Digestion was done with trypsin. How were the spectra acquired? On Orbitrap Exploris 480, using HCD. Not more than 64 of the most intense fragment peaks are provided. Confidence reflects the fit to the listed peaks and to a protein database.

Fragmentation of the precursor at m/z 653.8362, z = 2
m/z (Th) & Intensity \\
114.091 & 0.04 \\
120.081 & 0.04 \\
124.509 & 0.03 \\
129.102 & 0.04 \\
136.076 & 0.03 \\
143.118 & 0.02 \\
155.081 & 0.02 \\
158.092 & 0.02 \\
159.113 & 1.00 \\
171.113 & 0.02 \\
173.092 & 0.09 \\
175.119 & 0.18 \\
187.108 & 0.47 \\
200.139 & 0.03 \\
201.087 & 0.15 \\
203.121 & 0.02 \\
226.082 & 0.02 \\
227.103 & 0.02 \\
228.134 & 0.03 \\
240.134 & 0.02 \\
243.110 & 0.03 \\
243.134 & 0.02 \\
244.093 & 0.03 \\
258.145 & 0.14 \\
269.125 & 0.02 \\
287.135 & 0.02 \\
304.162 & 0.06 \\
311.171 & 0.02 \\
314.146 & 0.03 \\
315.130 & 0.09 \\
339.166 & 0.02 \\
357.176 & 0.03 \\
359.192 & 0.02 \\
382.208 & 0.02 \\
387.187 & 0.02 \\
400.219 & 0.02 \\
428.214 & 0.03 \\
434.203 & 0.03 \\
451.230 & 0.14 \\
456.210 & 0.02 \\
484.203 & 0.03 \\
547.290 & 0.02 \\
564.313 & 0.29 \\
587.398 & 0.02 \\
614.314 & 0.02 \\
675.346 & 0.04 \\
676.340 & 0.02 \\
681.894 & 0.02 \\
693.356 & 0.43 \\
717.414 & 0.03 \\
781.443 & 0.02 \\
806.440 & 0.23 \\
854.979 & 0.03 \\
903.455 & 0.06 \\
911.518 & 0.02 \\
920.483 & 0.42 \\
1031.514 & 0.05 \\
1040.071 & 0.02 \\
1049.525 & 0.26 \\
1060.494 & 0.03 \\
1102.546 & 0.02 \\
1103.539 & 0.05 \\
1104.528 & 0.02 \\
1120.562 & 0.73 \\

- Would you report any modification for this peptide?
  None to report.

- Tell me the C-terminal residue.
  R = arginine.

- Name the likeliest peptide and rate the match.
  SVAENLELFER
Probability: 0.99

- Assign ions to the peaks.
  159.113 is a2; 1120.562 is y9; 187.108 is b2; 693.356 is y5; 920.483 is y7; 564.313 is y4; 1049.525 is y8; 806.440 is y6; 175.119 is y1; 201.087 is int. AE; 451.230 is y3; 258.145 is b3; 173.092 is int. AE-CO; 315.130 is int. AEN; 903.455 is y7-NH3; 304.162 is y2; 1031.514 is y8-H2O; 1103.539 is y9-NH3; 120.081 is imm. F; 675.346 is y5-H2O; 484.203 is b5-NH3; 200.139 is int. NL-CO; 228.134 is int. NL; 434.203 is y3-NH3; 357.176 is int. ENL; 244.093 is int. EN; 428.214 is int. AENL; 287.135 is y2-NH3; 171.113 is int. VA; 1102.546 is y9-H2O; 387.187 is b4; 243.134 is int. LE; 240.134 is b3-H2O; 359.192 is a4; 339.166 is int. ENL-H2O; 547.290 is y4-NH3; 143.118 is int. VA-CO; 158.092 is y1-NH3; 226.082 is int. EN-H2O; 614.314 is b6

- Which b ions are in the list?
  b2, b3, b4 and b6.